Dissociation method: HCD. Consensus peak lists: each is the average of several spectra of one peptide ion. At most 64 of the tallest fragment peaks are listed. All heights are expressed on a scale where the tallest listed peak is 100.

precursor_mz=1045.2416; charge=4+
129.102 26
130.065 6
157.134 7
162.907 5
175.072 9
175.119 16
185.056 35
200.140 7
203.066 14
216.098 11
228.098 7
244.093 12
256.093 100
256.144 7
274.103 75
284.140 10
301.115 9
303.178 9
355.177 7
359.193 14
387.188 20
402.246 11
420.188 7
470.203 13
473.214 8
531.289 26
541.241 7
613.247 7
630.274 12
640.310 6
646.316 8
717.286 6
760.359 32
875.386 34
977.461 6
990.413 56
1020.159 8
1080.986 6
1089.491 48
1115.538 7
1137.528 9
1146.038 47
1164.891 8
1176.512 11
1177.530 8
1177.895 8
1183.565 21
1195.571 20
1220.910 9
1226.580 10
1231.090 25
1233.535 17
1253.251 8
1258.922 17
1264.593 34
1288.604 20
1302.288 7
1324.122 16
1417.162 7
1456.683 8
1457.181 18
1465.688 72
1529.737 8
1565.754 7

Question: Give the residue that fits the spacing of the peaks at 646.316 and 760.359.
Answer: Difference 114.043, in line with asparagine (N) (residue mass 114.043).

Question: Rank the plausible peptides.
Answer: {"DSAINEGFNTAKPWADAVISNRPFAGNTGSVDDNDEVQR": "99%"}

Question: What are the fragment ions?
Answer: a(2) = 175.072, y(1) = 175.119, b(2)-H2O = 185.056, int. AK = 200.140, b(2) = 203.066, int. NT = 216.098, int. NE = 244.093, b(3)-H2O = 256.093, int. PW-CO = 256.144, b(3) = 274.103, int. PW = 284.140, int. NEG = 301.115, y(2) = 303.178, int. PWA = 355.177, a(4) = 359.193, b(4) = 387.188, y(3) = 402.246, int. GFNT = 420.188, int. PWAD = 470.203, y(4) = 531.289, int. PWADA = 541.241, b(6)-NH3 = 613.247, b(6) = 630.274, int. PWADAV = 640.310, y(5) = 646.316, y(6) = 760.359, y(7) = 875.386, y(27)^3+ = 977.461, y(8) = 990.413, y(28)^3+ = 1020.159, y(20)-NH3^2+ = 1080.986, y(9) = 1089.491, y(31)^3+ = 1115.538, y(21)-NH3^2+ = 1137.528, y(21)^2+ = 1146.038, y(10) = 1176.512, y(10) iso1 = 1177.530, y(33)^3+ = 1183.565, y(22)^2+ = 1195.571, y(34)^3+ = 1226.580, y(23)^2+ = 1231.090, y(11) = 1233.535, y(35)^3+ = 1264.593, y(24)^2+ = 1288.604, y(36)^3+ = 1302.288, y(25)^2+ = 1324.122, y(26)^2+ = 1417.162, y(27)-H2O^2+ = 1456.683, y(27)-NH3^2+ = 1457.181, y(27)^2+ = 1465.688, y(28)^2+ = 1529.737